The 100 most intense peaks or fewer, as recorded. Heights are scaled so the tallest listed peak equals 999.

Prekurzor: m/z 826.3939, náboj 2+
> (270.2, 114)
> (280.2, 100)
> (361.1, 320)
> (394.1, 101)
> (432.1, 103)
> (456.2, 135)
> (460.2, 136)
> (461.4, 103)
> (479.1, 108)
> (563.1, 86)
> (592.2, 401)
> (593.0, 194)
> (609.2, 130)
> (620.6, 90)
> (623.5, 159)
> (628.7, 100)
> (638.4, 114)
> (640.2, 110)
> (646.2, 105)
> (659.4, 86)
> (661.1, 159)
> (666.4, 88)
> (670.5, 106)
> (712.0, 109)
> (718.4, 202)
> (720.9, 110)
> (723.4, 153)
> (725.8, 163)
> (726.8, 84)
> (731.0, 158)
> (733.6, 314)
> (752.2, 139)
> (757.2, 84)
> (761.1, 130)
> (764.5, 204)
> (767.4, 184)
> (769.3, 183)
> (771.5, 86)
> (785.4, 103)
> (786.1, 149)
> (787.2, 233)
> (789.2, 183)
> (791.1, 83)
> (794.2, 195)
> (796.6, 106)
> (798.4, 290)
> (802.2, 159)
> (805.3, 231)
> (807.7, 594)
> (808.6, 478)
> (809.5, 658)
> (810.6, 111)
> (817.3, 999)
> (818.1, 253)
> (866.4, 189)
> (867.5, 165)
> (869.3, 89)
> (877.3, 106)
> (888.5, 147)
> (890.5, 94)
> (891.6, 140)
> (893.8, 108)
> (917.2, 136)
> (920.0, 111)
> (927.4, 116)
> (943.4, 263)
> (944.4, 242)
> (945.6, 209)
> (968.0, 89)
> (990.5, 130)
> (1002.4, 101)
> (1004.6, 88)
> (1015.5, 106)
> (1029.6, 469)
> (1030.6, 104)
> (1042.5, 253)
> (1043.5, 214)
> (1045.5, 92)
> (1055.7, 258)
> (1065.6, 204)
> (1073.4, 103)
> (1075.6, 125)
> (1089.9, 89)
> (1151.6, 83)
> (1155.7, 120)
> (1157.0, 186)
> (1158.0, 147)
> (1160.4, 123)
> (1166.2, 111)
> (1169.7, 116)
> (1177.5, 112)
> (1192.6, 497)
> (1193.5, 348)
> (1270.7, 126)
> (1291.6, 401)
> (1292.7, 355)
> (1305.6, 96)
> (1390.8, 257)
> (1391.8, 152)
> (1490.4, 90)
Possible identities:
* M(+15.99)NVVYYDLYQATR, probability 99%
Chemical formula: C74H110N18O23S
Calculated monoisotopic mass: 1650.7712 Da
Share of listed intensity explained: 26%
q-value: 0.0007
Species: Ceratopteris richardii
Order not shown by the fragments: M1-N2, D7-L8, A11-R13
Interpreted peaks: prec-H2O^2 = 817.3; y9 = 1192.6; y8 = 1029.6; y10 = 1291.6; y10 M+1 = 1292.7; y9 M+1 = 1193.5; b3 = 361.1; y11 = 1390.8; y7 = 866.4; b5 = 623.5; y11 M+1 = 1391.8; b4 = 460.2; y5 = 638.4; b9 = 1177.5; y8 M+1 = 1030.6; b10 = 1305.6

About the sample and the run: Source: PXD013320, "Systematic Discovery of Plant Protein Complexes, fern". Species sampled: Ceratopteris richardii. Conditions of this sample: run type: fraction series; material: frond extract; extract: native extract, size exclusion chromatography. Digest: trypsin. These spectra were measured on Orbitrap Fusion. Low-resolution MS/MS; allow 0.5 m/z on fragment masses.